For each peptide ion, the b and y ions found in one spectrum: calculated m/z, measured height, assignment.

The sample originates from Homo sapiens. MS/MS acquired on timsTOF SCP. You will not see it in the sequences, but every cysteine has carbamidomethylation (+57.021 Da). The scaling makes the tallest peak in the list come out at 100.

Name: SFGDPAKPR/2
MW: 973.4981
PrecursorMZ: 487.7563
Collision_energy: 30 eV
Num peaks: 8
272.172 63 y2
292.129 29 b3
400.267 53 y3
407.156 63 b4
471.304 48 y4
568.357 66 y5
683.383 36 y6
740.405 100 y7

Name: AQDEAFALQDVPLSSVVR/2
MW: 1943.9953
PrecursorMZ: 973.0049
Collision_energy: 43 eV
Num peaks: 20
274.187 50 y2
315.130 67 b3
373.256 67 y3
444.173 35 b4
460.288 51 y4
515.210 49 b5
547.320 31 y5
660.404 31 y6
662.278 63 b6
733.315 69 b7
757.457 100 y7
846.399 30 b8
856.525 40 y8
971.552 31 y9
974.458 36 b9
1089.485 30 b10
1099.611 30 y10
1188.553 33 b11
1212.695 27 y11
1283.732 32 y12

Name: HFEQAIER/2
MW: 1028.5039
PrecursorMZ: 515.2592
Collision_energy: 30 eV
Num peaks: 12
285.135 61 b2
304.162 87 y2
414.177 56 b3
417.246 47 y3
488.283 93 y4
542.236 86 b4
613.273 44 b5
616.341 77 y5
726.357 59 b6
745.384 100 y6
855.400 29 b7
892.452 83 y7

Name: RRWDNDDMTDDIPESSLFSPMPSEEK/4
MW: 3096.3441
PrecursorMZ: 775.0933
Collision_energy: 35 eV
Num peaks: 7
405.198 65 y3
409.192 100 y7²⁺
526.242 49 y9²⁺
720.323 43 y6
767.323 51 b12²⁺
817.376 43 y7
1051.476 66 y9

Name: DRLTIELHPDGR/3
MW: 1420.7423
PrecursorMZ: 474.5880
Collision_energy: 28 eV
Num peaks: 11
232.140 100 y2
412.206 75 y7²⁺
444.220 43 y4
486.267 89 b4
489.772 73 b8²⁺
519.272 89 y9²⁺
581.279 57 y5
599.351 73 b5
694.363 8 y6
728.394 43 b6
841.478 71 b7

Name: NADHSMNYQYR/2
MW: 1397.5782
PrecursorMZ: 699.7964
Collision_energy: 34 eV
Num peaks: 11
338.182 100 y2
438.173 48 b4
466.241 83 y3
525.205 61 b5
629.304 39 y4
656.246 59 b6
743.347 94 y5
770.289 61 b7
874.388 78 y6
961.420 91 y7
1098.479 79 y8

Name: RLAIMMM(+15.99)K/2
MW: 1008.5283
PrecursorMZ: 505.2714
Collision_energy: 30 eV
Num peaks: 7
294.148 100 y2
341.230 53 b3
425.189 54 y3
454.314 59 b4
585.354 47 b5
716.395 53 b6
863.430 55 b7

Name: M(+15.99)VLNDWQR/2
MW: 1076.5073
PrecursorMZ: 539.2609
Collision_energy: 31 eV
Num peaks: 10
247.111 42 b2
303.178 28 y2
360.195 40 b3
474.238 20 b4
489.257 100 y3
589.265 30 b5
604.284 75 y4
718.327 40 y5
831.411 55 y6
930.479 33 y7